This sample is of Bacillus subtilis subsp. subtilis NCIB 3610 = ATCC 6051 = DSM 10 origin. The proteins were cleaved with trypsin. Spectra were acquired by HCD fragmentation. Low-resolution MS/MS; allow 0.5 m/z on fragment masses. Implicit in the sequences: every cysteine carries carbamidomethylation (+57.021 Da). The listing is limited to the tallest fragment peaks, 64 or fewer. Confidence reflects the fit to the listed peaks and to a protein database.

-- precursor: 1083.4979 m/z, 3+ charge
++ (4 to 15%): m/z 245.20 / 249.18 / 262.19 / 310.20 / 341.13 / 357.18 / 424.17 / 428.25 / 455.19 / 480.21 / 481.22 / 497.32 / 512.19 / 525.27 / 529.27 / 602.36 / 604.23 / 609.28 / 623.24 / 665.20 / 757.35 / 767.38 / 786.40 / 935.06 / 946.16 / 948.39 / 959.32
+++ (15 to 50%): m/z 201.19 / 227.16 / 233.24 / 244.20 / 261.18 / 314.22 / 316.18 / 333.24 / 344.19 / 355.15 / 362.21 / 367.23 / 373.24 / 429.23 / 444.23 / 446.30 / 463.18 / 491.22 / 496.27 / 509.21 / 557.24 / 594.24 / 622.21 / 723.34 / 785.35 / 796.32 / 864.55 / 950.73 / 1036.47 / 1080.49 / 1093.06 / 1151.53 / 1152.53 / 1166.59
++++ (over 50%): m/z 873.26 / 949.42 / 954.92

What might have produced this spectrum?
IAEDQPYTFLYYPNNHMAMPENLEGYK, probability 99%

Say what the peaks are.
310.20 (y2); 314.22 (b3); 362.21 (y6(2+)); 367.23 (y3); 429.23 (b4); 496.27 (y4); 497.32 (y4 isotope); 512.19 (y13(3+)); 529.27 (a5); 557.24 (b5); 609.28 (y5); 723.34 (y6); 767.38 (y13(2+)); 873.26 (y15(2+)); 949.42 (y8); 954.92 (y16(2+)); 1080.49 (y9); 1151.53 (y10); 1152.53 (y10 isotope)

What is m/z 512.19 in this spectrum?
The peak at m/z 512.19 is y13(3+): the last 13 residues (NHMAMPENLEGYK), charge 3+.

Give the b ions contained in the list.
b3, b4 and b5.

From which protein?
Oligopeptide-binding protein AppA (appA, P42061), residues 500 to 526.